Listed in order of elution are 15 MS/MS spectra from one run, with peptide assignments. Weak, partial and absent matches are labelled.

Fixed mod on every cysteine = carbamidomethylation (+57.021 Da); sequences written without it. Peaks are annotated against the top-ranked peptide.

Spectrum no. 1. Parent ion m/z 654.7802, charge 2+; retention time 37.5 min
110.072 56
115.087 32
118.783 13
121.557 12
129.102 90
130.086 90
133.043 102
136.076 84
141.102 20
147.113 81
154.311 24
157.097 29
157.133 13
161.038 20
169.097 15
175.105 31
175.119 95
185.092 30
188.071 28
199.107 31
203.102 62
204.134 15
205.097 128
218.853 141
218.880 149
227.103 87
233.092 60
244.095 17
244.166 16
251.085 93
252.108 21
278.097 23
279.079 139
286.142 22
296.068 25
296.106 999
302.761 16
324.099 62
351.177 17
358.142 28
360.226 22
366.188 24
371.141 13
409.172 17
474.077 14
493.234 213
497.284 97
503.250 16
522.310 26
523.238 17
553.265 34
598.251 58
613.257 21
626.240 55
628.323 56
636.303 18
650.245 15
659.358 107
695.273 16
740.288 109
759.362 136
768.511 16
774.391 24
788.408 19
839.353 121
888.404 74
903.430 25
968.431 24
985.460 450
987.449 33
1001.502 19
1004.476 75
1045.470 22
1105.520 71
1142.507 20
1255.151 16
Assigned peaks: 147.113 y1 +K | 360.226 y3 +NV | 497.284 y4 +H | 628.323 y5 +M | 759.362 y6 +M | 888.404 y7 +E | 985.460 y8 +P | 493.234 y8(2+) | 324.099 b2 +CY | 129.102 y1-H2O | 130.086 y1-NH3 | 968.431 y8-NH3 | 133.043 a1 | 296.106 a2 | 199.107 internal-PE-CO | 227.103 internal-PE | 252.108 internal-HN | 351.177 internal-HNV | 358.142 internal-PEM | 626.240 internal-PEMMH | 740.288 internal-PEMMHN | 110.072 Imm-H | 136.076 Imm-Y
Peptide: CYPEMMHNVK 0.99
Calculated monoisotopic mass: 1307.5461 Da
Order taken from the database: C1-Y2, N8-V9

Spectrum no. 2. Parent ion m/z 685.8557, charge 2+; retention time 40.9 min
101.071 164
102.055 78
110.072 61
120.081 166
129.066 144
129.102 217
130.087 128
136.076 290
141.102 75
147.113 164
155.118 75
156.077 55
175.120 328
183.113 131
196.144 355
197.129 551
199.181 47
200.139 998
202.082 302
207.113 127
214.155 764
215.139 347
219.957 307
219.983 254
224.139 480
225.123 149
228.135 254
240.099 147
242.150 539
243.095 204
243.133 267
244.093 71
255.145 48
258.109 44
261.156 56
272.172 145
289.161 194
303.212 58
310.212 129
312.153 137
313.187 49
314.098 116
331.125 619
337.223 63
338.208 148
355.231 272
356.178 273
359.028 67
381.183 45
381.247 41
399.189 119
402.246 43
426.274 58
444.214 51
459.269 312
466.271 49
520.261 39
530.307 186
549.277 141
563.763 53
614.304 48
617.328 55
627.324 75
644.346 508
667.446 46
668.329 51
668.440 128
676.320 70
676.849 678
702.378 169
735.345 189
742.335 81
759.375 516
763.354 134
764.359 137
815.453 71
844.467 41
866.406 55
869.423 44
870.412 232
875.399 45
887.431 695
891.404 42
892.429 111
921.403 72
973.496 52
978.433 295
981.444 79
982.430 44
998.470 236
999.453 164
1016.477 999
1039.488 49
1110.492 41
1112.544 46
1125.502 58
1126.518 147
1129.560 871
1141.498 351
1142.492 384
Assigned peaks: 175.120 y1 +R | 289.161 y2 +N | 402.246 y3 +L | 459.269 y4 +G | 530.307 y5 +A | 644.346 y6 +N | 759.375 y7 +D | 887.431 y8 +Q | 444.214 y8(2+) | 1016.477 y9 +E | 1129.560 y10 +I | 242.150 b2 +QL | 355.231 b3 +I | 627.324 y6-NH3 | 869.423 y8-H2O | 870.412 y8-NH3 | 998.470 y9-H2O | 999.453 y9-NH3 | 1112.544 y10-NH3 | 224.139 b2-H2O | 225.123 b2-NH3 | 337.223 b3-H2O | 338.208 b3-NH3 | 466.271 b4-H2O | 101.071 a1 | 214.155 a2 | 676.849 parent-H2O(2+) | 129.066 internal-AG | 200.139 internal-LN-CO | 215.139 internal-IE-CO | 228.135 internal-LN | 240.099 internal-EQ-H2O | 243.133 internal-IE | 244.093 internal-QD | 258.109 internal-EQ | 102.055 Imm-E
Peptide: QLIEQDNAGLNR 0.99
Calculated monoisotopic mass: 1369.6950 Da
Order taken from the database: Q1-L2

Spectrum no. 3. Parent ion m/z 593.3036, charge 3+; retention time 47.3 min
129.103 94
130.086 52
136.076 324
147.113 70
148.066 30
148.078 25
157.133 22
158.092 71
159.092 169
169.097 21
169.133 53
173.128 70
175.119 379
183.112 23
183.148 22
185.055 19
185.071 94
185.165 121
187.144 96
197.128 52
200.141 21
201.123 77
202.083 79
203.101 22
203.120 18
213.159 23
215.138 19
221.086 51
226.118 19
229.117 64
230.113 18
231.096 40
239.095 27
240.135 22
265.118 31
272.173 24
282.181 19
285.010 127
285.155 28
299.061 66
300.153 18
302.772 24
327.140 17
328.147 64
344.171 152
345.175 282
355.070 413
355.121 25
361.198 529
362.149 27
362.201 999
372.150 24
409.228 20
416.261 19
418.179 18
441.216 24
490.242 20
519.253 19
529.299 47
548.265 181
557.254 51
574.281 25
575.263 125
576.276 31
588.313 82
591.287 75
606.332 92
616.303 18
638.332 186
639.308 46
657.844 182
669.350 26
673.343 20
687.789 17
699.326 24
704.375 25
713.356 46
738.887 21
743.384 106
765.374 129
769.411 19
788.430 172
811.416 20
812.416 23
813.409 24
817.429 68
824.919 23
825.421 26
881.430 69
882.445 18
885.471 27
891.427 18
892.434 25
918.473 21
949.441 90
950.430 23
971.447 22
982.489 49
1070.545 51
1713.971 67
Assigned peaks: 175.119 y1 +R | 409.228 y3 +PH | 669.350 y5 +LM[+15.9949] | 881.430 y7 +PD | 441.216 y7(2+) | 982.489 y8 +T | 638.332 y11(2+) +PPV | 202.083 b2 +SN | 158.092 y1-NH3 | 148.078 y2-NH3(2+) | 817.429 y7-CH4SO | 606.332 y11-CH4SO(2+) | 185.055 b2-NH3 | 372.150 b4-H2O
Peptide: SNSTLPPVTPDLM[+15.9949]PHR 0.90
Calculated monoisotopic mass: 1776.8829 Da
Order taken from the database: S1-N2, S3-L5, P6-V8, P10-D11, L12-M13, P14-H15

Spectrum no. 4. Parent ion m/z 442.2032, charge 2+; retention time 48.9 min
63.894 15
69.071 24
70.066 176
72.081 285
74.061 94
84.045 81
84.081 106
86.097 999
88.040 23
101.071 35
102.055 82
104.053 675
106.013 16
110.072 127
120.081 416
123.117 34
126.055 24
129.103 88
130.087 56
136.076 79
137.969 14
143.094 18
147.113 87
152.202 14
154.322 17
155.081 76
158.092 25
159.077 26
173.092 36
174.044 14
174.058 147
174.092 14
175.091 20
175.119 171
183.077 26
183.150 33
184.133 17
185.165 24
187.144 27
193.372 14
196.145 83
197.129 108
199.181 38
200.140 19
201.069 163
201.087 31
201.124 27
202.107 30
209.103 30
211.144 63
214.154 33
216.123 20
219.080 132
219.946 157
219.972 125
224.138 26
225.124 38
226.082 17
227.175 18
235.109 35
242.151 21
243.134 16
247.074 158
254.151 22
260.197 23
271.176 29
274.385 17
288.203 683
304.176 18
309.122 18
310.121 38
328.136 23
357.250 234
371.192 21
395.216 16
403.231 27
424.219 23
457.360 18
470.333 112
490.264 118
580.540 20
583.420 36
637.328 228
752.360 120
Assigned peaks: 175.119 y1 +R | 288.203 y2 +L | 403.231 y3 +D | 490.264 y4 +S | 637.328 y5 +F | 752.360 y6 +D | 247.074 b2 +MD | 158.092 y1-NH3 | 271.176 y2-NH3 | 219.080 a2 | 235.109 internal-FS | 86.097 Imm-L/I | 88.040 Imm-D | 104.053 Imm-M | 120.081 Imm-F
Peptide: MDFSDLR 0.99
Calculated monoisotopic mass: 882.3906 Da
Order taken from the database: none

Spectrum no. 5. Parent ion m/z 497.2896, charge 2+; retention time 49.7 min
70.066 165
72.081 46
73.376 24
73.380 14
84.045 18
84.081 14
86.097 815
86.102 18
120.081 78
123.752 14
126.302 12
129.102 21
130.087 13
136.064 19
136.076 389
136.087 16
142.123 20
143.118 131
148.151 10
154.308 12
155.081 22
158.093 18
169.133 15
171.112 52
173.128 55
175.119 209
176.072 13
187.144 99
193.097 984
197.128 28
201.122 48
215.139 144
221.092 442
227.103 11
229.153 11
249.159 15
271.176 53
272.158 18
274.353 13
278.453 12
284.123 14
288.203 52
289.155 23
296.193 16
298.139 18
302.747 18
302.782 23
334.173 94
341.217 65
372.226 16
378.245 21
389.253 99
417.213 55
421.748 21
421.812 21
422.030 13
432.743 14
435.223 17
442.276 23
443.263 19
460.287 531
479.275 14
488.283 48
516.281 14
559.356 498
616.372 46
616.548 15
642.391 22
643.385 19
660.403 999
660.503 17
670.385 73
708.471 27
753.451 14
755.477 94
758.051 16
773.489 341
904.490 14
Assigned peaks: 175.119 y1 +R | 288.203 y2 +L | 389.253 y3 +T | 460.287 y4 +A | 559.356 y5 +V | 660.403 y6 +T | 773.489 y7 +L | 221.092 b2 +GY | 334.173 b3 +L | 435.223 b4 +T | 158.093 y1-NH3 | 271.176 y2-NH3 | 372.226 y3-NH3 | 442.276 y4-H2O | 443.263 y4-NH3 | 642.391 y6-H2O | 755.477 y7-H2O | 378.245 y7-H2O(2+) | 417.213 b4-H2O | 516.281 b5-H2O | 193.097 a2 | 488.283 parent-H2O(2+) | 143.118 internal-VA-CO | 171.112 internal-VA | 173.128 internal-TV-CO | 187.144 internal-LT-CO | 197.128 internal-LT-H2O | 201.122 internal-TV | 215.139 internal-LT | 272.158 internal-TVA | 72.081 Imm-V | 86.097 Imm-L/I | 136.076 Imm-Y
Peptide: GYLTVATLR 0.99
Calculated monoisotopic mass: 992.5655 Da
Order taken from the database: G1-Y2

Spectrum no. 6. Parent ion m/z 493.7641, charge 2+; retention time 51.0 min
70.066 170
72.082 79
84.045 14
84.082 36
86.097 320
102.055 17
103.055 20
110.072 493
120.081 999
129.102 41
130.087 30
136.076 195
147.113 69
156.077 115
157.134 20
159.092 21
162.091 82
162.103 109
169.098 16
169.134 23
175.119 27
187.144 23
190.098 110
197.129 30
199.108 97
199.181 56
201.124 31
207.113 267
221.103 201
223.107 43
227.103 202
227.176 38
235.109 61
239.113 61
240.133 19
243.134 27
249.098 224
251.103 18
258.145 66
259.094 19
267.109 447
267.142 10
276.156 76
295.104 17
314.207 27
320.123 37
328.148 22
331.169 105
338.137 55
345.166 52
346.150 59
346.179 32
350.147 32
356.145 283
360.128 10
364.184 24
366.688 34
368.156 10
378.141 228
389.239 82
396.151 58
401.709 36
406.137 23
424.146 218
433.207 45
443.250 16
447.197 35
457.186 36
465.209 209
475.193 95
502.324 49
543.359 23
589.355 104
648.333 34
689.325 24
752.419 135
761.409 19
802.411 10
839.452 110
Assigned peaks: 147.113 y1 +K | 276.156 y2 +E | 389.239 y3 +L | 502.324 y4 +L | 589.355 y5 +S | 752.419 y6 +Y | 839.452 y7 +S | 235.109 b2 +FS | 129.102 y1-H2O | 130.087 y1-NH3 | 258.145 y2-H2O | 207.113 a2 | 314.207 internal-SLL | 320.123 internal-SYS-H2O | 338.137 internal-SYS | 346.179 internal-YSL-H2O | 364.184 internal-YSL | 443.250 internal-SLLE | 84.045 Imm-E-H2O | 84.082 Imm-K-NH3 | 86.097 Imm-L/I | 102.055 Imm-E | 120.081 Imm-F | 136.076 Imm-Y
Peptide: FSYSLLEK 0.99
Calculated monoisotopic mass: 985.5120 Da
Order taken from the database: none

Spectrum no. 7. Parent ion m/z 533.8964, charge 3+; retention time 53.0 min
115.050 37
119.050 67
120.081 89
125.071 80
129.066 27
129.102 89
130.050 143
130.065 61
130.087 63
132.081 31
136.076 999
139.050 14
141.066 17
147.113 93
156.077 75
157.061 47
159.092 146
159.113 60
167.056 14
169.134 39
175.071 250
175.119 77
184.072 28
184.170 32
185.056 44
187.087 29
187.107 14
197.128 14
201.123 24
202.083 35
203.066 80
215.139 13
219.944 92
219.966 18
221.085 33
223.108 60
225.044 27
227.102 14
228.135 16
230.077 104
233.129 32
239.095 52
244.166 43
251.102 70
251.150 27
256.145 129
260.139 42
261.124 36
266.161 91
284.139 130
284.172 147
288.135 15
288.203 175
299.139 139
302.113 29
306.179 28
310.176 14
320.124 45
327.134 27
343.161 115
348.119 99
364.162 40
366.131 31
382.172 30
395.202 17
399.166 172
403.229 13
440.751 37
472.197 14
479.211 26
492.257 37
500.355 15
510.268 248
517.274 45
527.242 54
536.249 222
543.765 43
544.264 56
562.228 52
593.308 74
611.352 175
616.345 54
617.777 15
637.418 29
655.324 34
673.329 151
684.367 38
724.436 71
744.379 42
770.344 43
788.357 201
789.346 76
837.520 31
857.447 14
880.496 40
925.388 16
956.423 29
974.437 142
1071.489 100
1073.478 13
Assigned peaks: 147.113 y1 +K | 284.172 y2 +H | 510.268 y4 +PE | 673.329 y5 +Y | 788.357 y6 +D | 974.437 y7 +W | 1071.489 y8 +P | 536.249 y8(2+) | 617.777 y9(2+) +Y | 203.066 b2 +DS | 366.131 b3 +Y | 129.102 y1-H2O | 130.087 y1-NH3 | 266.161 y2-H2O | 395.202 y3-H2O | 492.257 y4-H2O | 655.324 y5-H2O | 770.344 y6-H2O | 956.423 y7-H2O | 479.211 y7-NH3(2+) | 527.242 y8-H2O(2+) | 185.056 b2-H2O | 348.119 b3-H2O | 175.071 a2 | 223.108 internal-SY-CO | 227.102 internal-PE | 233.129 internal-YP-CO | 251.102 internal-SY | 256.145 internal-PW-CO | 261.124 internal-YP | 284.139 internal-PW | 299.139 internal-YY-CO | 302.113 internal-WD | 327.134 internal-YY | 364.162 internal-PEH | 399.166 internal-PWD | 562.228 internal-YPWD | 136.076 Imm-Y | 159.092 Imm-W
Peptide: DSYYPWDYPEHK 0.99
Calculated monoisotopic mass: 1598.6678 Da
Order taken from the database: D1-S2, P9-E10

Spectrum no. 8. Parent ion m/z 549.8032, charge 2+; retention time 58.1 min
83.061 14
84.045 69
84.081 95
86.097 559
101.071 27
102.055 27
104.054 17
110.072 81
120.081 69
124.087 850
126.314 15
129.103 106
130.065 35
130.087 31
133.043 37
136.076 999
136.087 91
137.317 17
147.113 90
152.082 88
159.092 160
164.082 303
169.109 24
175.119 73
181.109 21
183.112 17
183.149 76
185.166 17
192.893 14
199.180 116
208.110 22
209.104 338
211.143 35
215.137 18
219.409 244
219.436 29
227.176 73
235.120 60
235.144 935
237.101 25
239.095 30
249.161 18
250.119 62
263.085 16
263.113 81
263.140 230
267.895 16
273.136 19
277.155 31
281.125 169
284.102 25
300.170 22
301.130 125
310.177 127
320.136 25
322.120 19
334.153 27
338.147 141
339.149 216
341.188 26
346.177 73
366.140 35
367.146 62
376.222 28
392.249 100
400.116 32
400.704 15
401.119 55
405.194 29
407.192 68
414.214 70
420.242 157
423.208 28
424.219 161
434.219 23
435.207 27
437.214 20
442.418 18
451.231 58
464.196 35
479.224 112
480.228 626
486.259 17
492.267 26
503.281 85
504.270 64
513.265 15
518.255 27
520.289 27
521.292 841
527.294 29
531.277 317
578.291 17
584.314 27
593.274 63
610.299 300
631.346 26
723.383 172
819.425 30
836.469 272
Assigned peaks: 147.113 y1 +K | 310.177 y2 +Y | 424.219 y3 +N | 610.299 y4 +W | 723.383 y5 +I | 836.469 y6 +I | 263.140 b2 +YV | 376.222 b3 +I | 129.103 y1-H2O | 130.087 y1-NH3 | 407.192 y3-NH3 | 593.274 y4-NH3 | 235.144 a2 | 414.214 internal-IWN | 464.196 internal-WNY | 84.081 Imm-K-NH3 | 86.097 Imm-L/I | 136.076 Imm-Y | 159.092 Imm-W
Peptide: YVIIWNYK 0.99
Calculated monoisotopic mass: 1097.5910 Da
Order taken from the database: Y1-V2

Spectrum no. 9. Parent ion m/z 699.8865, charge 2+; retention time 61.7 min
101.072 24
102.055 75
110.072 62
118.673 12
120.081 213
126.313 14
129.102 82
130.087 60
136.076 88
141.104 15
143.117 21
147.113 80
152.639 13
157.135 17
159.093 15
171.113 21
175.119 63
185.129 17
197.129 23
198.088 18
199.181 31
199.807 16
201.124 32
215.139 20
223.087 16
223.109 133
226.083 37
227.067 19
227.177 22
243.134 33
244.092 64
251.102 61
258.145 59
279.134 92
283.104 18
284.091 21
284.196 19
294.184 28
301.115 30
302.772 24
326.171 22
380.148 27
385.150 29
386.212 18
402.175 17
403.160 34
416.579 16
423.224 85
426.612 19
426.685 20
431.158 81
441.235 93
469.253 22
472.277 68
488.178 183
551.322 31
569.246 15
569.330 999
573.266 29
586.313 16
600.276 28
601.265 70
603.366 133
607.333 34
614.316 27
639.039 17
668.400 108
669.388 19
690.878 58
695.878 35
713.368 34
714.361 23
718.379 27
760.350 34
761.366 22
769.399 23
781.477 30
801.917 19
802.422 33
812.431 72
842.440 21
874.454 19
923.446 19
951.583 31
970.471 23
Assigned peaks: 147.113 y1 +K | 472.277 y4 +PVE | 569.330 y5 +P | 668.400 y6 +V | 781.477 y7 +L | 951.583 y9 +GL | 244.092 b2 +QD | 301.115 b3 +G | 129.102 y1-H2O | 130.087 y1-NH3 | 258.145 y2-H2O | 551.322 y5-H2O | 226.083 b2-H2O | 227.067 b2-NH3 | 283.104 b3-H2O | 284.091 b3-NH3 | 431.158 b4-NH3 | 488.178 b5-NH3 | 600.276 b6-H2O | 601.265 b6-NH3 | 713.368 b7-H2O | 812.431 b8-H2O | 101.072 a1 | 690.878 parent-H2O(2+) | 143.117 internal-GL-CO | 171.113 internal-GL | 197.129 internal-VP | 199.181 internal-LL-CO | 227.177 internal-LL | 284.196 internal-GLL | 294.184 internal-VPP | 326.171 internal-PVE | 423.224 internal-PPVE | 102.055 Imm-E | 120.081 Imm-F
Peptide: QDGFGLLVPPVEK 0.99
Calculated monoisotopic mass: 1397.7555 Da
Order taken from the database: Q1-D2, G5-L6, P10-E12

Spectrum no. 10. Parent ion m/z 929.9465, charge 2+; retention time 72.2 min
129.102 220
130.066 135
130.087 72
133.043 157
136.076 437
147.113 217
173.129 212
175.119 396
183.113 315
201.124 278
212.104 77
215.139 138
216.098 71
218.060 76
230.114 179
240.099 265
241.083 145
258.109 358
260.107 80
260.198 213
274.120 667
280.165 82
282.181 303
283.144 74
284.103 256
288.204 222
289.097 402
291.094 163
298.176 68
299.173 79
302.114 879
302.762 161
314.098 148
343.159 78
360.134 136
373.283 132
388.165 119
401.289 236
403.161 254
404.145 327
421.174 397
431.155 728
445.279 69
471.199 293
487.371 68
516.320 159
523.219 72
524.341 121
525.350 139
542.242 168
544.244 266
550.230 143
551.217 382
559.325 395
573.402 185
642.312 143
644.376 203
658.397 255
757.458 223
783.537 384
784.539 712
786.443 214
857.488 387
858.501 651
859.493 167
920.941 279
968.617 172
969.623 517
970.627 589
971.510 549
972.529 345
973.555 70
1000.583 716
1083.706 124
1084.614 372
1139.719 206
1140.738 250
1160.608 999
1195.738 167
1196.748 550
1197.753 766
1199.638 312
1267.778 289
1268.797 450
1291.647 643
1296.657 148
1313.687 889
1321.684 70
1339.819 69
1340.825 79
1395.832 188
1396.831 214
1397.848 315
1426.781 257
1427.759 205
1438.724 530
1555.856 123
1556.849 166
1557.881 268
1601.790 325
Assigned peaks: 175.119 y1 +R | 288.204 y2 +I | 401.289 y3 +I | 516.320 y4 +D | 644.376 y5 +Q | 757.458 y6 +L | 858.501 y7 +T | 1000.583 y9 +AA | 1160.608 y10 +C | 1291.647 y11 +M | 1438.724 y12 +F | 1601.790 y13 +Y | 258.109 b2 +QE | 421.174 b3 +Y | 240.099 b2-H2O | 241.083 b2-NH3 | 403.161 b3-H2O | 404.145 b3-NH3 | 550.230 b4-H2O | 551.217 b4-NH3 | 230.114 a2 | 920.941 parent-H2O(2+) | 133.043 Imm-C(cam) | 136.076 Imm-Y
Peptide: QEYFMCAATLQDIIR 0.99
Calculated monoisotopic mass: 1857.8753 Da
Order taken from the database: Q1-E2

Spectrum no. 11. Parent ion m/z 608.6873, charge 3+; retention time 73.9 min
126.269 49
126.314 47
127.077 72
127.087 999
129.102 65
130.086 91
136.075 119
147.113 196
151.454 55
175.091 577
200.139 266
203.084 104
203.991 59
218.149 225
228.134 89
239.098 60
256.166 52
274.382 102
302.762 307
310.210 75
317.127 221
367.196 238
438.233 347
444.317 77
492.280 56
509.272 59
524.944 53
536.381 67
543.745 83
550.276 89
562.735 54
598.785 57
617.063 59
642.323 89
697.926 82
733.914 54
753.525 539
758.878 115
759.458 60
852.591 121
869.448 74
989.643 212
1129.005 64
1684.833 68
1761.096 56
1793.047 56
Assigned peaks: 147.113 y1 +K | 218.149 y2 +A | 444.317 y4 +LL | 753.525 y7 +PLV | 852.591 y8 +V | 989.643 y9 +H | 697.926 y12(2+) +YEL | 203.084 b2 +AM | 317.127 b3 +N | 129.102 y1-H2O | 130.086 y1-NH3 | 200.139 y2-H2O | 175.091 a2 | 310.210 internal-VPL | 536.381 internal-PLVLL | 136.075 Imm-Y
Peptide: AMNLYELHVPLVLLAK 0.99
Calculated monoisotopic mass: 1823.0379 Da
Order taken from the database: A1-M2, Y5-L7, P10-V12

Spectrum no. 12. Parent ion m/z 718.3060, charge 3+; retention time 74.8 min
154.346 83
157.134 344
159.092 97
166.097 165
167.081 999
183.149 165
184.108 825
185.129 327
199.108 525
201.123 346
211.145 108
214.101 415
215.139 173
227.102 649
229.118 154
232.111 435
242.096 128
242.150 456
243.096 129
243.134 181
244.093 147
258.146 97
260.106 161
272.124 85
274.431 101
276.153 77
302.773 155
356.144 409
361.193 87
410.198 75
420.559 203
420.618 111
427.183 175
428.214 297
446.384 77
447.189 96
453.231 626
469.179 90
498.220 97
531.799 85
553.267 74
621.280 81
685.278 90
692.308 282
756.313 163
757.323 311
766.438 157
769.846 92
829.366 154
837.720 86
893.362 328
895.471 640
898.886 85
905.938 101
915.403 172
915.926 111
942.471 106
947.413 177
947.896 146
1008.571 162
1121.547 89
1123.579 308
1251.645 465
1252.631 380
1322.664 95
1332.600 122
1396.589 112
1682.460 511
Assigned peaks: 685.278 y5 | 756.313 y6 +A | 893.362 y7 +H | 447.189 y7(2+) | 1396.589 y11 | 769.846 y13(2+) +AA | 898.886 y15(2+) +EE | 947.413 y16(2+) +P | 260.106 b2 +QM | 757.323 b7 | 361.193 y3-CH4SO | 621.280 y5-CH4SO | 1332.600 y11-CH4SO | 242.096 b2-H2O | 469.179 b4-NH3 | 232.111 a2
Peptide: QMPEEAAMQMIHAMEM[+15.9949]MK 0.45; else QMPEEAAMQMIHAMEMM[+15.9949]K 0.25; else QMPEEAAMQMIHAM[+15.9949]EMMK 0.20
Likely interfering peptide: LAGADIETYLLEK, 2+, precursor 718.39. Ions: 185.129 b2 | 242.150 b3 | 428.214 b5 | 766.438 y6 | 1008.571 y8

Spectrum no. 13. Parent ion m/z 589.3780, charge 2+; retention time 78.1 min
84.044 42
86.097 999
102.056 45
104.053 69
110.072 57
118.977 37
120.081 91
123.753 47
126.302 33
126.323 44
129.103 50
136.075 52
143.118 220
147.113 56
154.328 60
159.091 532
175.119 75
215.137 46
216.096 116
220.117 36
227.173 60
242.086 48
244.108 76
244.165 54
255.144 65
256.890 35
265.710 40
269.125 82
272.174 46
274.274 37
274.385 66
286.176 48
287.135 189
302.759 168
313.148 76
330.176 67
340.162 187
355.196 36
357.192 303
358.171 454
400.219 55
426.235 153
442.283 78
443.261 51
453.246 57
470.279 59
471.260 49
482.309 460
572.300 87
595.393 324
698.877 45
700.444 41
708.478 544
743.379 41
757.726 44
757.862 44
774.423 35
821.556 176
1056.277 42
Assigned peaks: 175.119 y1 +R | 272.174 y2 +P | 482.309 y4 +PL | 595.393 y5 +L | 708.478 y6 +L | 821.556 y7 +L | 357.192 b3 +LGW | 470.279 b4 +L | 255.144 y2-NH3 | 143.118 a2 | 442.283 a4 | 227.173 internal-LL | 244.108 internal-GW | 86.097 Imm-L/I | 159.091 Imm-W
Peptide: LGWLLLPLPR 0.99
Calculated monoisotopic mass: 1176.7383 Da
Order taken from the database: L1-W3, P7-L8

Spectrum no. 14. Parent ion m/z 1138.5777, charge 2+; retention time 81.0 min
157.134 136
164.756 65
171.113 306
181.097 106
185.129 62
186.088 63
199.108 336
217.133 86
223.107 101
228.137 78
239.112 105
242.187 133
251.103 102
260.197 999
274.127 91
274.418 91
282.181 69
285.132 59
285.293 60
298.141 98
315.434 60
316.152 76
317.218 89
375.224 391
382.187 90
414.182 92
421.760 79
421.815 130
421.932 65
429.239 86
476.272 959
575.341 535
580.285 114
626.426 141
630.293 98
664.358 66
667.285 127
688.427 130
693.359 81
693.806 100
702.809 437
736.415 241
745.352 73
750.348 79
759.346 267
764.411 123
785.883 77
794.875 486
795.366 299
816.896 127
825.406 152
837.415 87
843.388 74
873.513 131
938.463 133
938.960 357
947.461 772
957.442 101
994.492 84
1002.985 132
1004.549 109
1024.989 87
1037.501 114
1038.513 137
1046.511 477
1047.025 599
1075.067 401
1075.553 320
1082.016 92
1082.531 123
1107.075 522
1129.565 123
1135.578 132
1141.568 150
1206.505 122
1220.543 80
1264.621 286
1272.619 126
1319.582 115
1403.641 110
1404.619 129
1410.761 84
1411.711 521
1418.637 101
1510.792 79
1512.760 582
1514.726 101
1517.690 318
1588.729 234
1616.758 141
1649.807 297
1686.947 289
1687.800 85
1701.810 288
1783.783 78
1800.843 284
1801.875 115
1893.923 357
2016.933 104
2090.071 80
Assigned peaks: 260.197 y2 +LK | 375.224 y3 +D | 476.272 y4 +T | 575.341 y5 +V | 688.427 y6 +L | 873.513 y8 +NA | 1004.549 y9 +M | 1135.578 y10 +M | 1264.621 y11 +E | 1411.711 y12 +F | 1512.760 y13 +T | 1649.807 y14 +H | 825.406 y14(2+) | 1893.923 y16 +PF | 947.461 y16(2+) | 1046.511 y18(2+) +PT | 1082.016 y19(2+) +A | 185.129 b2 +LA | 282.181 b3 +P | 764.411 b7 | 1141.568 b10 +TFE | 1272.619 b11 +M | 1403.641 b12 +M | 1517.690 b13 +N | 759.346 b13(2+) | 1588.729 b14 +A | 794.875 b14(2+) | 1701.810 b15 +L | 2016.933 b18 +VTD | 242.187 y2-H2O | 816.896 y14-NH3(2+) | 938.463 y16-H2O(2+) | 938.960 y16-NH3(2+) | 1037.501 y18-H2O(2+) | 750.348 b13-H2O(2+) | 157.134 a2 | 736.415 a7 | 1129.565 parent-H2O(2+) | 171.113 internal-PT-CO | 181.097 internal-PT-H2O | 186.088 internal-NA | 199.108 internal-PT | 239.112 internal-HT | 298.141 internal-VTD-H2O | 316.152 internal-VTD | 382.187 internal-PFH | 580.285 internal-PTPFH
Peptide: LAPTPFHTFEMMNALVTDLK 0.99
Calculated monoisotopic mass: 2275.1381 Da
Order taken from the database: P5-F6, L19-K20

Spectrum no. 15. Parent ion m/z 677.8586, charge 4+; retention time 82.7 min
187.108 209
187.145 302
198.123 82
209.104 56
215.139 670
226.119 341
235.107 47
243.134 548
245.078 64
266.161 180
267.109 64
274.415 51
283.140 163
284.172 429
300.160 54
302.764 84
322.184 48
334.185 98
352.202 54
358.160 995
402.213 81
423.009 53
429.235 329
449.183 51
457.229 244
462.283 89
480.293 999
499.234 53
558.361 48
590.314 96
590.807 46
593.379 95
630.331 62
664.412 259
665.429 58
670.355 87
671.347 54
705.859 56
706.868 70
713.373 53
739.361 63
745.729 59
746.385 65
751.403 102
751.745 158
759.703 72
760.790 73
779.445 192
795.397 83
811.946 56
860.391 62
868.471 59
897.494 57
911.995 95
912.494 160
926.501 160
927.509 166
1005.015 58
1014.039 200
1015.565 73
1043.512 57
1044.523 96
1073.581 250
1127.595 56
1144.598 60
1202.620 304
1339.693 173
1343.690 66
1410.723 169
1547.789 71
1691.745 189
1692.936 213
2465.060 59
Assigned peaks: 284.172 y2 +HK | 480.293 y4 +PV | 593.379 y5 +L | 664.412 y6 +A | 779.445 y7 +D | 926.501 y8 +F | 1073.581 y9 +F | 1202.620 y10 +E | 1339.693 y11 +H | 670.355 y11(2+) | 1410.723 y12 +A | 705.859 y12(2+) | 811.946 y14(2+) +VL | 868.471 y15(2+) +L | 911.995 y16(2+) +S | 1014.039 y18(2+) +GF | 751.403 y20(3+) +PQ | 243.134 b2 +LE | 358.160 b3 +D | 457.229 b4 +V | 739.361 b7 +PQG | 266.161 y2-H2O | 462.283 y4-H2O | 215.139 a2 | 429.235 a4 | 198.123 internal-PQ-CO | 209.104 internal-AH | 226.119 internal-PQ | 235.107 internal-FS | 245.078 internal-ED | 267.109 internal-HE | 283.140 internal-PQG | 334.185 internal-PVH | 912.494 y16(2+) iso1 | 927.509 y8 iso1
Peptide: LEDVPQGFSLVLAHEFFDALPVHK 0.99
Calculated monoisotopic mass: 2707.4010 Da
Order taken from the database: L1-E2, P5-Q6, V11-L12, P21-V22, H23-K24

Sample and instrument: The sample was prepared from Drosophila melanogaster. Conditions of this sample: material: flight muscle. Digested with trypsin. The spectra come from Q Exactive HF, and fragmentation was by HCD.